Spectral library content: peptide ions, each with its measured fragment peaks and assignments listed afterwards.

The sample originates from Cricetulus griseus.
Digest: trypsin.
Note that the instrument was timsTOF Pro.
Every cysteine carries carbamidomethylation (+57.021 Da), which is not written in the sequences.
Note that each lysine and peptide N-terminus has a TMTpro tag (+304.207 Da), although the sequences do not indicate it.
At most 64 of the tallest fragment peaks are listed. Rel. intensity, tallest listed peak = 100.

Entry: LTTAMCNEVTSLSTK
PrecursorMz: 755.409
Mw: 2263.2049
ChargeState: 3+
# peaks
102.056, 4% "imm. E"
104.054, 13% "imm. M"
120.082, 9%
136.065, 12%
143.086, 3%
144.020, 5%
145.096, 4%
171.074, 9%
173.128, 9%
175.089, 4%
183.114, 5%
219.130, 6%
231.032, 9%
251.250, 84%
255.249, 96%
257.256, 98%
261.270, 100%
263.276, 91%
267.290, 93%
275.080, 4%
277.115, 7%
297.141, 4%
309.234, 4%
313.159, 7%
321.167, 6%
333.147, 6%
337.211, 3%
369.114, 8%
404.125, 8% "internal CNE"
406.122, 3% "internal MCN"
418.300, 10% "b1"
451.321, 9% "y1"
519.351, 4% "b2"
534.363, 4% "y2-H2O"
552.366, 20% "y2"
602.389, 4% "b3-H2O"
603.376, 16%
619.416, 5%
620.389, 23% "b3"
639.399, 63% "y3"
663.437, 4% "a4"
673.419, 5% "b4-H2O"
691.428, 75% "b4"
713.854, 3%
752.482, 21% "y4"
793.470, 3%
803.491, 6%
805.501, 3%
821.490, 7% "y5-H2O"
822.470, 74% "b5"
839.513, 21% "y5"
891.498, 12%
903.511, 4%
922.552, 5% "y6-H2O"
940.559, 26% "y6"
982.501, 25% "b6"
1005.551, 4%
1039.635, 4% "y7"
1050.531, 5%
1096.541, 6% "b7"
1151.619, 10%
1225.590, 65% "b8"
1408.673, 3% "b10-NH3"
1511.848, 9%
Confidence in the match: near certain